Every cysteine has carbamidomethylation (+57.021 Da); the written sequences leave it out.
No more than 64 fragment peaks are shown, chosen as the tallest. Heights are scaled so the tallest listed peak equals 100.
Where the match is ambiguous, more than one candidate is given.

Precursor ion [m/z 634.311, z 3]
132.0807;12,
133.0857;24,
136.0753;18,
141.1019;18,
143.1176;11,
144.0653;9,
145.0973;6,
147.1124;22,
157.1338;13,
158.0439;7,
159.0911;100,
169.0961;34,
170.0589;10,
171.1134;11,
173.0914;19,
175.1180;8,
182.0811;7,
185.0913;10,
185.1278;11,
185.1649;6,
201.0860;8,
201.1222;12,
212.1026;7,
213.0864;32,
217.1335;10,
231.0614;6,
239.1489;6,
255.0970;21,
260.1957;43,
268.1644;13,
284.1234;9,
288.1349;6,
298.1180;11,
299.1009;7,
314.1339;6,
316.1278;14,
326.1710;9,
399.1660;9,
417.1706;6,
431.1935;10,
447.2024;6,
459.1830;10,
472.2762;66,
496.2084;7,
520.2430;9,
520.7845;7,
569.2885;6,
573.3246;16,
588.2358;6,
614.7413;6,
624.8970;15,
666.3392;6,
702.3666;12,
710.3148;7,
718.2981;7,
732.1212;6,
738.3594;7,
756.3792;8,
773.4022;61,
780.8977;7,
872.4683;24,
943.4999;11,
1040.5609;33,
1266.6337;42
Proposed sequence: (+42.01)-TEWETATPAVAETPDIK
Match confidence: firm
Elemental formula: C84H129N19O31; Share of listed intensity explained: 68%; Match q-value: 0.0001; Measured neutral mass: 1899.911 Da; Order not shown by the fragments: E2-W3, T5-T7, P14-D15
Peak annotations: 159.0911 -> immonium W | 472.2762 -> y4 | 773.4022 -> y7 | 260.1957 -> y2 | 169.0961 -> int. PA | 1040.5609 -> y10 | 213.0864 -> int. PD | 872.4683 -> y8 | 147.1124 -> y1 | 255.0970 -> b2-H2O | 173.0914 -> int. TA | 141.1019 -> int. PA-CO | 573.3246 -> y5 | 316.1278 -> int. EW | 268.1644 -> int. PAV | 702.3666 -> y6 | 298.1180 -> int. EW-H2O | 143.1176 -> int. AV-CO | 171.1134 -> int. AV | 943.4999 -> y9 | 185.0913 -> int. PD-CO | 459.1830 -> b3 | 431.1935 -> a3 | 144.0653 -> b1 | 326.1710 -> int. PDI | 201.0860 -> int. AE | 756.3792 -> y7-NH3 | 520.7845 -> y10²⁺ | 314.1339 -> int. TPD | 145.0973 -> int. TA-CO | 288.1349 -> int. EW-CO | 569.2885 -> int. PAVAET | 588.2358 -> b4

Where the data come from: Source organism: Rattus norvegicus. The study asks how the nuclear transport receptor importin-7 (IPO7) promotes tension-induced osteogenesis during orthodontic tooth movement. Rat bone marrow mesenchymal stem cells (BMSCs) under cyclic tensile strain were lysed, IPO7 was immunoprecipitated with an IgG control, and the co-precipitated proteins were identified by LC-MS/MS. Sample details: material: bone marrow mesenchymal stem cells (lysate); pull-down: anti-IPO7 antibody; extract: immunoprecipitate. The digesting enzyme was trypsin. Measurements were performed with Q Exactive as the instrument. These are deconvoluted peaks, so an ion of higher charge, the precursor included, can appear at its 1+ m/z.